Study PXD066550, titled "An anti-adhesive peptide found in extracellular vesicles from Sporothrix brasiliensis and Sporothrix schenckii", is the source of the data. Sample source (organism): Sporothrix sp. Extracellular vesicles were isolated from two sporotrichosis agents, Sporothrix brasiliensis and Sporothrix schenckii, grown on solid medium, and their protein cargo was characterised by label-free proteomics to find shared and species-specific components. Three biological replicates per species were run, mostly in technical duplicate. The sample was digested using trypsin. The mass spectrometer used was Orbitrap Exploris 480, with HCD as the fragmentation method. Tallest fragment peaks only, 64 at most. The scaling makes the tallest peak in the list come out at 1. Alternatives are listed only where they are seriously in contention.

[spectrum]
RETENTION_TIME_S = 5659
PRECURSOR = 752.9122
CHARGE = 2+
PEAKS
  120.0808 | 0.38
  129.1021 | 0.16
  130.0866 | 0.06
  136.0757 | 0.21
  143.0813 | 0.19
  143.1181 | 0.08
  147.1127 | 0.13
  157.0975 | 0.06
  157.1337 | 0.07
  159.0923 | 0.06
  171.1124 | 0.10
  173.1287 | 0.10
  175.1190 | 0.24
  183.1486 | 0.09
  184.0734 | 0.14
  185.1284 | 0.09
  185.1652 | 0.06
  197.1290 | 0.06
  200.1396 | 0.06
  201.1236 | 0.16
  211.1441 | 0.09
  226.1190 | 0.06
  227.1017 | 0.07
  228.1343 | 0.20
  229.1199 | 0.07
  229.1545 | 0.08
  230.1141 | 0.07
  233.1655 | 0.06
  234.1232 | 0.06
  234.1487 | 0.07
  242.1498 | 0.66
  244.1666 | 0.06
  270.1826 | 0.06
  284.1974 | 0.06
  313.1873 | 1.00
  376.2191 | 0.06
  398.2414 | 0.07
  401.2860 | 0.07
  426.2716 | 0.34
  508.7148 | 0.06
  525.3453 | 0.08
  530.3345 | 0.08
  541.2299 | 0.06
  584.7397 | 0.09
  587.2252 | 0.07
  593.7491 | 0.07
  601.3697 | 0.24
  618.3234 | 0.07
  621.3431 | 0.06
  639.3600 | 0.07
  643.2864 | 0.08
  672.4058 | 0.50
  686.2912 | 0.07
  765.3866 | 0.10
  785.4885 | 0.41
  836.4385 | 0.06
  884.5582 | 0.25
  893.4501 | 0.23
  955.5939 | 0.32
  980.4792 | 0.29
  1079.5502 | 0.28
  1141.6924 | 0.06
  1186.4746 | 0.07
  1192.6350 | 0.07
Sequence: (+43.01)-VVAIVSGAFNQAASK
Probability: 90%
PTMs: carbamylation on the N-terminus
Mass error: +3.5 ppm
Intensity explained: 49%
Bonds covered: 11 of 14
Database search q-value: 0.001
Precursor neutral mass: 1503.810 Da
Residues the ladder does not order: G7-A8, N10-Q11
Peak annotations: 120.0808 imm(F), 129.1021 y1-H2O, 130.0866 y1-NH3, 143.0813 b1, 143.1181 int VA-CO, 147.1127 y1, 157.1337 int AI-CO, 171.1124 int VA, 185.1284 int AI, 230.1141 int AAS, 234.1487 y2, 242.1498 b2, 284.1974 int VAI, 313.1873 b3, 376.2191 y4, 426.2716 b4, 525.3453 b5, 618.3234 y6, 765.3866 y7, 893.4501 y9, 980.4792 y10, 1079.5502 y11, 1192.6350 y12